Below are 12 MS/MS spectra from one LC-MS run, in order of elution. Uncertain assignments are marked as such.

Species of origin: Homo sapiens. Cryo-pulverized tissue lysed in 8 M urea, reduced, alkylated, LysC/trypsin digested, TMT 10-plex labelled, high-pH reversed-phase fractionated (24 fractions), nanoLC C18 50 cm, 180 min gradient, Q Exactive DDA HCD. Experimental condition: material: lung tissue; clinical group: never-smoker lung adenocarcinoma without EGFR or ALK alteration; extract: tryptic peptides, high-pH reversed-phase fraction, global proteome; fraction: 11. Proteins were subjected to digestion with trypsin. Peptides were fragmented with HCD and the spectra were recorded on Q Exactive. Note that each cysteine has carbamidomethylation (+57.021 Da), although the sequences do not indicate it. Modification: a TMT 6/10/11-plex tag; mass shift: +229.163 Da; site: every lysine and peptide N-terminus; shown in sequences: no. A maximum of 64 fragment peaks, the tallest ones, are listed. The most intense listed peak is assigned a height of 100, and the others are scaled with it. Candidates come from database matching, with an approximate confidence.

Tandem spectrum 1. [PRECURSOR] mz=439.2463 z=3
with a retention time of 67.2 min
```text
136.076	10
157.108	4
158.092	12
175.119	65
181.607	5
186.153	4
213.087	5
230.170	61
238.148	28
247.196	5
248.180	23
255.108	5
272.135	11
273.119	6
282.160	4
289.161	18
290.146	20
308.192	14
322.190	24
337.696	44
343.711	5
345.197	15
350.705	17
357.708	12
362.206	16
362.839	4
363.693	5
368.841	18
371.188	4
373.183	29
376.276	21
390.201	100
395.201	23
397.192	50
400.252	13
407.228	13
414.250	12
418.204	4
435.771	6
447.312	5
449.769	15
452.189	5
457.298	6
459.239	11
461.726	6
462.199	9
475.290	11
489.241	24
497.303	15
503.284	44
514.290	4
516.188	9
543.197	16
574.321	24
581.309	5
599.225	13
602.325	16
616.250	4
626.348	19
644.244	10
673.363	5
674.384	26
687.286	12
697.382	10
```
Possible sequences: {"RQEAIAQN[+0.9840]R": "50%", "RQEAIAQ[+0.9840]NR": "45%"}
What each peak is (best match): y1-H2O 157.108, y1-NH3 158.092, y1 175.119, whole tag 230.170, y2-H2O 272.135, y2-NH3 273.119, y2 290.146, b3++ 322.190, b4++ 357.708, b5++ 414.250, y3 418.204, b6++ 449.769, y4 489.241, b2-NH3 497.303, y5 602.325, b3-NH3 626.348, y6 673.363, b4-NH3 697.382

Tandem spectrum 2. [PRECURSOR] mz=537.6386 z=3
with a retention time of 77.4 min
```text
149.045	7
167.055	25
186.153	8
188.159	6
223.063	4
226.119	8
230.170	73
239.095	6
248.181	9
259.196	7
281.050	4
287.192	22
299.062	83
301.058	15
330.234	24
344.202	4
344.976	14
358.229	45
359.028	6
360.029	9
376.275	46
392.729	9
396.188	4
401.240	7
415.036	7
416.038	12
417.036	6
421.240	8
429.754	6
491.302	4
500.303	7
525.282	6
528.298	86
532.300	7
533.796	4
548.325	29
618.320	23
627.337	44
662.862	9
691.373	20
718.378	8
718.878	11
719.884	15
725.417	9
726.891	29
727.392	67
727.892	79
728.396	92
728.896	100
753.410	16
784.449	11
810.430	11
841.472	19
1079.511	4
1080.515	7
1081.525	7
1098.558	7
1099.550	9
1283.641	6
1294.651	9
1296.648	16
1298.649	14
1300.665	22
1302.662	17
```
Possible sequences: {"GAP[+15.9949]GPQGPRGDK": "75%"}
What each peak is: whole tag 230.170, a1 259.196, b1 287.192, a2 330.234, y4-NH3++ 344.202, b2 358.229, y1 376.275, y5-NH3++ 392.729, int(P[+15.9949]GPQ) 396.188, y5++ 401.240, y6-NH3++ 421.240, y6++ 429.754, y2 491.302, a4 500.303, b4 528.298, b9++ 532.300, y8-NH3++ 533.796, y3 548.325, b11++ 618.320, y11++ 662.862, a6 725.417, b6 753.410, y5-NH3 784.449, b7 810.430, y6-NH3 841.472

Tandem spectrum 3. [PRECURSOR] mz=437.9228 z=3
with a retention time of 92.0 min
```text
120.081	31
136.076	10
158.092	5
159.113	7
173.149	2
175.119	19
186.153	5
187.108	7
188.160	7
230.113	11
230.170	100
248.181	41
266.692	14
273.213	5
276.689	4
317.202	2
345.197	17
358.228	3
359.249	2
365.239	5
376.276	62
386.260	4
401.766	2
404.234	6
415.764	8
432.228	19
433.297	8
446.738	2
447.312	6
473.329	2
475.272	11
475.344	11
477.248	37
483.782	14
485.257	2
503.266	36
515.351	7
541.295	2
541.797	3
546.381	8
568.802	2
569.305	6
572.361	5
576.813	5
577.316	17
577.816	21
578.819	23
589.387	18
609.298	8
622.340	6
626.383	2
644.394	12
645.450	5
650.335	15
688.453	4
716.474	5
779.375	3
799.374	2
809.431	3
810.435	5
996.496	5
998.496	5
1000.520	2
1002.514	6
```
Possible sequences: {"DSAFERK as its M+1 isotope": "99%"}
What each peak is: imm(F) 120.081, whole tag 230.170, y2++ 266.692, a1 317.202, b1 345.197, y1-NH3 359.249, y1 376.276, a2 404.234, b2 432.228, a3 475.272, y6++ 483.782, b3-H2O 485.257, b3 503.266, y2-NH3 515.351, a4 622.340, y3-NH3 644.394, b4 650.335, b5 779.375

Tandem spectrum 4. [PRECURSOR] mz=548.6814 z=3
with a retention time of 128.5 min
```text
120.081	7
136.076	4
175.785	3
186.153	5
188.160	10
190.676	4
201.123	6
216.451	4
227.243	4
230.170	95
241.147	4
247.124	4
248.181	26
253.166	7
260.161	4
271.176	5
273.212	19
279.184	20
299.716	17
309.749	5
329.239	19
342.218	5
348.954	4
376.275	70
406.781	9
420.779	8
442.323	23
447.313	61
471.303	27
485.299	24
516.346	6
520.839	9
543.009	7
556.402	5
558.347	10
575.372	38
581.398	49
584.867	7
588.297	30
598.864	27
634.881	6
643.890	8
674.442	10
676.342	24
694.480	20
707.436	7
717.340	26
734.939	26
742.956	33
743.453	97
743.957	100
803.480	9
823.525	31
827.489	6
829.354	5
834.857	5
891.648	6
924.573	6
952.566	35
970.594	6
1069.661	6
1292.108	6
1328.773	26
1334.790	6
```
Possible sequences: {"VLRLEEVQAK as its M+1 isotope": "99%"}
What each peak is: whole tag 230.170, b3++ 299.716, b1 329.239, y1 376.275, b5++ 420.779, b2 442.323, y2 447.313, b6++ 485.299, y3-NH3 558.347, y3 575.372, b3-NH3 581.398, b8++ 598.864, y4 674.442, b4-NH3 694.480, y5 803.480, b5-NH3 823.525, b6-NH3 952.566

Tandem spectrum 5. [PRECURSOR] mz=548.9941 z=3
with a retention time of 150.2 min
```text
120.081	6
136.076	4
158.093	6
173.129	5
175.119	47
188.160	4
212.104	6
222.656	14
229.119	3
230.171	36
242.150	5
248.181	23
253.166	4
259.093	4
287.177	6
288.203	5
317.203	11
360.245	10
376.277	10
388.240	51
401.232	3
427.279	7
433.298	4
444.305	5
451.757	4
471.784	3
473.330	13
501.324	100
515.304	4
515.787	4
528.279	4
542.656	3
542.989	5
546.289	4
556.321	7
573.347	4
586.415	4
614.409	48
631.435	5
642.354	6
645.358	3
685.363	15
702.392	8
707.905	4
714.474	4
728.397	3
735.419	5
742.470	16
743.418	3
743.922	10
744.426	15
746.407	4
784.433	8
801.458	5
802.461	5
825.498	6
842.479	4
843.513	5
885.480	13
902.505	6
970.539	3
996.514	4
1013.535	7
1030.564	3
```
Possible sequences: {"SALLQTVEELRR as its M+1 isotope": "99%"}
What each peak is: y1-NH3 158.093, y1 175.119, y3++ 222.656, int(VE) 229.119, whole tag 230.171, int(LQ) 242.150, int(EE) 259.093, y4++ 287.177, b1 317.203, a2 360.245, b2 388.240, y6++ 401.232, y3-NH3 427.279, y3 444.305, y7++ 451.757, a3 473.330, b3 501.324, y8++ 515.787, int(EELR) 528.279, precursor-H2O+++ 542.656, precursor-NH3+++ 542.989, y4-NH3 556.321, y4 573.347, a4 586.415, b4 614.409, y5-NH3 685.363, y5 702.392, a5 714.474, b5 742.470, y6-NH3 784.433, y6 801.458, y6 iso1 802.461, b6-H2O 825.498, b6 843.513, y7-NH3 885.480, y7 902.505, y8-NH3 1013.535, y8 1030.564

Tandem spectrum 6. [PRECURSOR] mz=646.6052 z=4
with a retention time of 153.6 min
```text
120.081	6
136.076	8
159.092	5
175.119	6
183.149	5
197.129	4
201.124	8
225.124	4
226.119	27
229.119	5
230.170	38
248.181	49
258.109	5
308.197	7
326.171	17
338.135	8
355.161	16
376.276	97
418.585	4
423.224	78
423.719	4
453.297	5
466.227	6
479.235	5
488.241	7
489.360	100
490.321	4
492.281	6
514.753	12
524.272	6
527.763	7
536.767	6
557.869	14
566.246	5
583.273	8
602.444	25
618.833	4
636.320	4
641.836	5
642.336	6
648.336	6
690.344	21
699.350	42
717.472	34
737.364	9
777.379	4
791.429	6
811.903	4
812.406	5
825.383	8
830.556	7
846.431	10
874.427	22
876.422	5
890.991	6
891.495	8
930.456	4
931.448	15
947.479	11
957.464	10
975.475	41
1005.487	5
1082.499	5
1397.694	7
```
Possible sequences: {"GDSFTHTPPLDPQELDILK as its M+2 isotope": "99%"}
What each peak is: imm(F) 120.081, int(LD-CO) 201.124, int(PQ) 226.119, int(LD) 229.119, whole tag 230.170, int(QE) 258.109, int(PPL) 308.197, int(PLD) 326.171, int(PQE) 355.161, y1 376.276, int(PPLD) 423.224, b7-H2O++ 479.235, b7++ 488.241, y2 489.360, b8-H2O++ 527.763, b8++ 536.767, int(PQELD) 583.273, y3 602.444, b4 636.320, b10++ 641.836, b10++ iso1 642.336, int(PPLDPQ) 648.336, b11-H2O++ 690.344, b11++ 699.350, y4 717.472, b5 737.364, b13++ 811.903, b13++ iso1 812.406, y5 830.556, a6 846.431, b6 874.427, b14++ 876.422, a7 947.479, b7-H2O 957.464, b7 975.475, b11 1397.694

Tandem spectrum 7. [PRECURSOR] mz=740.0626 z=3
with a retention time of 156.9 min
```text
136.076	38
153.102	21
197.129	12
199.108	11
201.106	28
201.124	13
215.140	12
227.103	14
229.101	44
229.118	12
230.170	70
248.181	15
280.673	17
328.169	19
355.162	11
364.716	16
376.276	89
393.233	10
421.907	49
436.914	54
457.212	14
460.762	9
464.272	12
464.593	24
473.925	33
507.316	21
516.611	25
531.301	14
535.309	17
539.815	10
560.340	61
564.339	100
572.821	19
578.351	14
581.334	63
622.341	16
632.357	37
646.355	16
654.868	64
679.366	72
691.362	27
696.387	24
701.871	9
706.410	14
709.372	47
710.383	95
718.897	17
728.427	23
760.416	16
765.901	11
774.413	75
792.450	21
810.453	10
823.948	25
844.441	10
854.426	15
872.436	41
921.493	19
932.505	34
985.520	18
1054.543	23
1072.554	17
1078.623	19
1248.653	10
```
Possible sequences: {"YAASSYLSLTPEQW[+15.9949]K": "90%"}
What each peak is: imm(Y) 136.076, whole tag 230.170, int(PEQ) 355.162, y1 376.276, b1 393.233, b2 464.272, a3 507.316, b3 535.309, y2-H2O 560.340, y2 578.351, b4 622.341, b5-H2O 691.362, y3 706.410, b5 709.372, a6 844.441, b6-H2O 854.426, b6 872.436, y5 932.505, b7 985.520, b8-H2O 1054.543, b8 1072.554

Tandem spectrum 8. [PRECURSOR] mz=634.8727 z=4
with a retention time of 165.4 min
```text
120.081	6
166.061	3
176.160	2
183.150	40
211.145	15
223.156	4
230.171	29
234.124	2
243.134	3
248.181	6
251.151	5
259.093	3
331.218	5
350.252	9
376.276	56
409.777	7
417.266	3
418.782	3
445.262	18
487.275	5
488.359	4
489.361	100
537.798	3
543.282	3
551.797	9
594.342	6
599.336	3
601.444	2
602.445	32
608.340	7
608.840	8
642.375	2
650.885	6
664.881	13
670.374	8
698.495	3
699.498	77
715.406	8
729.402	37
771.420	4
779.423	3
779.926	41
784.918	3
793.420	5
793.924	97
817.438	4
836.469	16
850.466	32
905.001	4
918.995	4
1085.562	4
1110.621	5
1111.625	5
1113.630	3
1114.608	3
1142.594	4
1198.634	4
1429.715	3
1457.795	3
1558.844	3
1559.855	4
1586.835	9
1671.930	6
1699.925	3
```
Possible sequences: {"TNPGAFRELIEELHPIIK as its M+1 isotope": "99%"}
What each peak is: imm(F) 120.081, int(PI-CO) 183.150, int(PI) 211.145, int(LH-CO) 223.156, whole tag 230.171, int(EL) 243.134, int(LH) 251.151, int(EE) 259.093, b1 331.218, y4++ 350.252, y1 376.276, a2 417.266, y5++ 418.782, b2 445.262, b7++ 487.275, y2 489.361, b8-NH3++ 543.282, b8++ 551.797, b4 599.336, y3 602.445, b9++ 608.340, b9++ iso1 608.840, a5 642.375, b10++ 664.881, b5 670.374, y4 699.498, b11++ 729.402, b12-H2O++ 784.918, b12++ 793.924, b6 817.438, b13++ 850.466, b14++ 918.995, b8-NH3 1085.562, b9-NH3 1198.634, b11 1457.795, a12 1558.844, a12 iso1 1559.855, b12 1586.835, a13 1671.930, b13 1699.925

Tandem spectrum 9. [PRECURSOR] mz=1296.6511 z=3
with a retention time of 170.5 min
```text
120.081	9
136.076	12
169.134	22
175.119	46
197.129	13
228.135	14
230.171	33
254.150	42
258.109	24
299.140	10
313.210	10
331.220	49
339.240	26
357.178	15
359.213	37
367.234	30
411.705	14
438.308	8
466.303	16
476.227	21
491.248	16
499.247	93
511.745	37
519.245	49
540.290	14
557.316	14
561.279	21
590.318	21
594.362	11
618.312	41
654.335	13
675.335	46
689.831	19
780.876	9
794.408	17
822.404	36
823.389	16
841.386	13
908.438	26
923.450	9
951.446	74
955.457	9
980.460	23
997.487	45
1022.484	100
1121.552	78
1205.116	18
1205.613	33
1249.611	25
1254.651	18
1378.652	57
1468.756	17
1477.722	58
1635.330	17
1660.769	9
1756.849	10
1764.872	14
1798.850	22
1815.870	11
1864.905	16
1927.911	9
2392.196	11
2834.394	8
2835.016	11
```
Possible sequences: {"ECVGFEAVQEVPVGLVQPASATLYDYYNPERR as its M+2 isotope": "99%"}
What each peak is: imm(F) 120.081, imm(Y) 136.076, int(VP-CO) 169.134, y1 175.119, int(VP) 197.129, int(VQ) 228.135, whole tag 230.171, int(PVG) 254.150, int(QE) 258.109, y2-H2O 313.210, y2 331.220, int(VQE) 357.178, b1 359.213, int(PVGL) 367.234, int(PVGLV) 466.303, a2 491.248, y7++ 499.247, b2 519.245, y4-NH3 540.290, y4 557.316, a3 590.318, int(PVGLVQ) 594.362, b3 618.312, y5-NH3 654.335, b4 675.335, y12++ 780.876, a5 794.408, b5 822.404, y15++ 908.438, a6 923.450, b6 951.446, y7-NH3 980.460, y7 997.487, b7 1022.484, b8 1121.552, y21++ 1205.116, y21++ iso1 1205.613, b9 1249.611, y22++ 1254.651, b10 1378.652, b11 1477.722, y15-NH3 1798.850, y15 1815.870, y21-NH3 2392.196

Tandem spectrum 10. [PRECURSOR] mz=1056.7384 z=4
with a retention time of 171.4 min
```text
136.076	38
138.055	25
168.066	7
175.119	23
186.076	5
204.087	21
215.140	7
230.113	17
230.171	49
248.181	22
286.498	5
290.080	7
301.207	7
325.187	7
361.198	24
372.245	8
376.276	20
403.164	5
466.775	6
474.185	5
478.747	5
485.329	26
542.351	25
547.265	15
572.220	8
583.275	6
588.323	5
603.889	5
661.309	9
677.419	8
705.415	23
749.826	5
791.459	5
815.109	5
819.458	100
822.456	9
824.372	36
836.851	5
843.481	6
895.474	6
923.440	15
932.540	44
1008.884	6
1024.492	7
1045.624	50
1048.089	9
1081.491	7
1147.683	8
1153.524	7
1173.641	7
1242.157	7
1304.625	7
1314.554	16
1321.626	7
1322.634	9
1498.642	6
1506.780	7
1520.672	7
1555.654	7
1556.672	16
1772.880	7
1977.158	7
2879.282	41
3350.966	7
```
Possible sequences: {"AALGYNILTQEDAQSVYDASYYGGQCETVYNGEWR as its M+3 isotope": "70%", "AALGYNILTQEDAQ[+0.9840]SVYDASYYGGQCETVYNGEWR as its M+2 isotope": "10%", "AALGYNILTQ[+0.9840]EDAQSVYDASYYGGQCETVYNGEWR as its M+2 isotope": "10%"}
What each peak is (best match): imm(Y) 136.076, y1 175.119, int(LT) 215.140, int(TQ) 230.113, whole tag 230.171, int(CE) 290.080, b1 301.207, y2 361.198, b2 372.245, int(TQED) 474.185, b3 485.329, b4 542.351, y4 547.265, y5 661.309, a5 677.419, b5 705.415, y12++ 749.826, a6 791.459, b6 819.458, y6 824.372, y7 923.440, b7 932.540, y8 1024.492, b8 1045.624, y9 1153.524, y12 1498.642, y13 1555.654

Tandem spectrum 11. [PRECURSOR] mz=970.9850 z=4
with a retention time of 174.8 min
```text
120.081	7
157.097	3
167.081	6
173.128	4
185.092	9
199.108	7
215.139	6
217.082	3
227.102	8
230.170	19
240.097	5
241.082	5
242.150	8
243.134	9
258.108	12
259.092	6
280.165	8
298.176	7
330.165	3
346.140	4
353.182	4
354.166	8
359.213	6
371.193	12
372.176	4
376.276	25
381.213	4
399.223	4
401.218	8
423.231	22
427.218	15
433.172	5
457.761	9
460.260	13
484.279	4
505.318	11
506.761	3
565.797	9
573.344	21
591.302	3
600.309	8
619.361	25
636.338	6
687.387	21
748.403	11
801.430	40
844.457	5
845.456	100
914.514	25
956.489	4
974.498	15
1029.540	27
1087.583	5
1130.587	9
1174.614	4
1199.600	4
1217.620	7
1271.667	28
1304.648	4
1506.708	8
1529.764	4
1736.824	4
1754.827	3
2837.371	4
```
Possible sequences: {"ETINNLDTSSSDFTILQEIEEPSLEPENEK as its M+1 isotope": "85%", "ETINNLDTSSSDFTILQ[+0.9840]EIEEPSLEPENEK": "15%"}
What each peak is (best match): imm(F) 120.081, int(PS-CO) 157.097, int(PS-H2O) 167.081, int(PS) 185.092, int(EP-CO) 199.108, int(TI) 215.139, int(DT) 217.082, int(EP) 227.102, whole tag 230.170, int(QE-H2O) 240.097, int(EE-H2O) 241.082, int(LQ) 242.150, int(EI) 243.134, int(QE) 258.108, int(EE) 259.092, int(PSL-H2O) 280.165, int(PSL) 298.176, int(LDT) 330.165, int(LQE-H2O) 353.182, int(EIE-H2O) 354.166, b1 359.213, int(LQE) 371.193, int(EIE) 372.176, y1 376.276, y5++ 423.231, int(EPSL) 427.218, b2 460.260, int(ILQE) 484.279, y2 505.318, b3 573.344, y3 619.361, y9++ 636.338, b4 687.387, y4 748.403, b5 801.430, y5 845.456, b6 914.514, y6-H2O 956.489, y6 974.498, b7 1029.540, y7 1087.583, b8 1130.587, y8 1174.614, b9-H2O 1199.600, b9 1217.620, y9 1271.667, b10 1304.648, b12 1506.708, y11 1529.764, b14-H2O 1736.824, b14 1754.827

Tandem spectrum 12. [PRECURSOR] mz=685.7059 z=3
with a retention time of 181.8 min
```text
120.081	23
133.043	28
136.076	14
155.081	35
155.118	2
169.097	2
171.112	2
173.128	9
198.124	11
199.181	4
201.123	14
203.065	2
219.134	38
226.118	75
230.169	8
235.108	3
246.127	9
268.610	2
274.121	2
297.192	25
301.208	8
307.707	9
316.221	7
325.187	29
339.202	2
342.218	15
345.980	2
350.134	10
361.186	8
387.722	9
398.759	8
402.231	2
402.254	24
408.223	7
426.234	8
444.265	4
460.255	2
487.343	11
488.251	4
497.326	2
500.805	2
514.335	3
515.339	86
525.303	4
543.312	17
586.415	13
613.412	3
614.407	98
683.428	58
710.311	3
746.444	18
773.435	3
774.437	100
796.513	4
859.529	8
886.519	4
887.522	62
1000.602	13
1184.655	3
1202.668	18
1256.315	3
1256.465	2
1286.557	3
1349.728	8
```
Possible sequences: {"ATLVCLISDFYPGAVTV": "99%"}
What each peak is: imm(F) 120.081, imm(C(cam)) 133.043, imm(Y) 136.076, int(PG) 155.081, int(AV) 171.112, y2-H2O 201.123, int(SD) 203.065, y2 219.134, int(PGA) 226.118, whole tag 230.169, int(CL-CO) 246.127, int(CL) 274.121, b1 301.208, int(PGAV) 325.187, int(SDF) 350.134, b2 402.254, int(PGAVT) 426.234, a3 487.343, b3-H2O 497.326, b3 515.339, y6-H2O 525.303, y6 543.312, a4 586.415, b4 614.407, a5 746.444, b5 774.437, a6 859.529, b6 887.522, b7 1000.602, b9-H2O 1184.655, b9 1202.668, b10 1349.728